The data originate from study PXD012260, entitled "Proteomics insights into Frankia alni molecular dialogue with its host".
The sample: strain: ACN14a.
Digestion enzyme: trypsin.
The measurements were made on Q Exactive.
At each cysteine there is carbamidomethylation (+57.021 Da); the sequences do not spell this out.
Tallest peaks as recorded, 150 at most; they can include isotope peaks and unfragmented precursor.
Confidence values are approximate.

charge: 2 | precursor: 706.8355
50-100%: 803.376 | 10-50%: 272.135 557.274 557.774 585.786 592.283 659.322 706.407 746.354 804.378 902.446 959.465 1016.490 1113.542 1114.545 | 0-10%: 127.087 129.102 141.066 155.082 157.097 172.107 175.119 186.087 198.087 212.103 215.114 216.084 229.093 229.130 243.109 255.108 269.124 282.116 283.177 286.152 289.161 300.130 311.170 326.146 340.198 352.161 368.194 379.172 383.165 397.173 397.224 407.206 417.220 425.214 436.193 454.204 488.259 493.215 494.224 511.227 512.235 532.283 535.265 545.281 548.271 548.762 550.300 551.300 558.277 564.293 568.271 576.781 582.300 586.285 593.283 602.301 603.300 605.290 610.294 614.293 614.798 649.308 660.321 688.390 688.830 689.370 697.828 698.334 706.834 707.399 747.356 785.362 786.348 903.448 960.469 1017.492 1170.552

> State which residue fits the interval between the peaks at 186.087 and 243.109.
The difference is 57.022, which corresponds to glycine (G), residue mass 57.021.

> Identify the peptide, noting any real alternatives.
GGAGGPGGVGSGGGAGANR
Confidence: 99%
Alternative assignments: -

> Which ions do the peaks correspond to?
127.09 int. GP-CO, 129.10 int. GV-CO, 155.08 int. GP, 157.10 int. GV, 175.12 y1, 186.09 b3, 212.10 int. GGP, 215.11 a4, 243.11 b4, 269.12 int. GGPG, 272.14 y2-NH3, 282.12 b5-H2O, 289.16 y2, 300.13 b5, 311.17 int. PGGV, 368.19 int. PGGVG, 379.17 b6-H2O, 417.22 y4, 436.19 b7-H2O, 454.20 b7, 488.26 y5, 493.22 b8-H2O, 511.23 b8, 545.28 y6, 548.27 y14-H2O(2+), 548.76 y14-NH3(2+), 557.27 y14(2+), 557.77 y14(2+) iso1, 558.28 y14(2+) iso2, 576.78 y15-H2O(2+), 582.30 a9, 585.79 y15(2+), 586.29 y15(2+) iso1, 592.28 b9-H2O, 593.28 b9-H2O iso1, 602.30 y7, 603.30 y7 iso1, 605.29 y16-H2O(2+), 610.29 b9, 614.29 y16(2+), 614.80 y16(2+) iso1, 649.31 b10-H2O, 659.32 y8, 660.32 y8 iso1, 697.83 p-H2O(2+), 698.33 p-H2O(2+) iso1, 706.83 p(2+), 746.35 y9, 747.36 y9 iso1, 785.36 y10-H2O, 786.35 y10-NH3, 803.38 y10, 804.38 y10 iso1, 902.45 y11, 903.45 y11 iso1, 959.47 y12, 960.47 y12 iso1, 1016.49 y13, 1017.49 y13 iso1, 1113.54 y14, 1114.55 y14 iso1, 1170.55 y15